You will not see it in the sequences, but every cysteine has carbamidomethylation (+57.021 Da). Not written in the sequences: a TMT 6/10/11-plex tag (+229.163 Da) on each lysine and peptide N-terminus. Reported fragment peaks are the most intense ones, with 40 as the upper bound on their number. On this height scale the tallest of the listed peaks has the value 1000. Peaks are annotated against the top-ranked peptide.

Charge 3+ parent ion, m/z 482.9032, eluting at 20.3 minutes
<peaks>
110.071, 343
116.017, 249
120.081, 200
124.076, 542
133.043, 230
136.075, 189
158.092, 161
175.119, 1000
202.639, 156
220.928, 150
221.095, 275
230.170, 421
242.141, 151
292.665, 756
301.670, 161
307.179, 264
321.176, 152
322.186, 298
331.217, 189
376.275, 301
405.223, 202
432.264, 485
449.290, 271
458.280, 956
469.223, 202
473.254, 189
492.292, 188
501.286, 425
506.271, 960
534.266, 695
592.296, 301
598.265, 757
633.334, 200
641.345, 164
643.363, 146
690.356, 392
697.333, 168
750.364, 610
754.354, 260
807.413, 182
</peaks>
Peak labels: 120.081 (Imm-F) | 133.043 (Imm-C(cam)) | 158.092 (y_1-17) | 175.119 (y_1) | 230.170 (cleaved tag) | 322.186 (y_2) | 331.217 (b_1) | 405.223 (y_3-64) | 432.264 (b_2) | 469.223 (y_3) | 534.266 (y_4-64) | 592.296 (b_3) | 598.265 (y_4) | 633.334 (y_5-64) | 690.356 (y_6-64) | 697.333 (y_5) | 750.364 (b_5) | 754.354 (y_6)
Possible peptides: {"TTCTGVEM(+15.99)FR": 0.99}
Molecular formula: C57[13C]4H100N15[15N]O20S2
Precursor mass error: +2.2 ppm
Intensity explained: 49%
Backbone bonds with an ion: 9 of 9
Precursor neutral mass: 1445.688 Da

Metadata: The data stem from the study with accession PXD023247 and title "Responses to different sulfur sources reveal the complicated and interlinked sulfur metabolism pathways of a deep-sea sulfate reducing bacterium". This one is from Oceanidesulfovibrio marinus. Experimental condition: run type: fraction series; strain: CS1; material: cells. Protein cleavage by trypsin. Instrument and fragmentation method: Q Exactive Plus, HCD.